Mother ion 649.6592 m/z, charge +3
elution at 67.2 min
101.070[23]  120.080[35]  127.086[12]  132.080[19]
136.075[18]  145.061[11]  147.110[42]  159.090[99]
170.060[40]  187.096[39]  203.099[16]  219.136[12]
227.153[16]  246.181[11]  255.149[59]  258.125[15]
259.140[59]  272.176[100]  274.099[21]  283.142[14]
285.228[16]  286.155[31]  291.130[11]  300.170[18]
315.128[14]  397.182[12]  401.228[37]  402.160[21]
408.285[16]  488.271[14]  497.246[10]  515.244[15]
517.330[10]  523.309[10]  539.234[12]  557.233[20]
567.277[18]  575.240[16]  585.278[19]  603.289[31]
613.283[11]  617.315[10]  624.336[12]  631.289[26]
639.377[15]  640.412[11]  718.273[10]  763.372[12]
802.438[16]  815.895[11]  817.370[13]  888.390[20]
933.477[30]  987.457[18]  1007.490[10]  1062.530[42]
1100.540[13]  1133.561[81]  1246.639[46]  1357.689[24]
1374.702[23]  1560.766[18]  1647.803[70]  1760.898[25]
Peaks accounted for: 147.11 y1, 246.18 y2, 639.38 y5, 802.44 y6, 933.48 y7, 1062.53 y8, 1133.56 y9, 567.28 y9++, 1246.64 y10, 1374.70 y11, 1560.77 y13, 1647.80 y14, 1760.90 y15, 300.17 b2, 1357.69 y11-NH3, 815.90 y14-NH3++, 272.18 a2, 145.06 int(SG), 315.13 int(GEQ), 402.16 int(SGEQ), 101.07 imm Q, 136.08 imm Y, 159.09 imm W
Proposed peptide: WLSGEQLAEMYHE[+14.0157]LVK [85%]
Formula: C89H135N21O26S
Cleavages seen: 12 of 15
Residues whose order the peaks leave open: G4-E5, H12-L14

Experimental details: Enzyme: trypsin.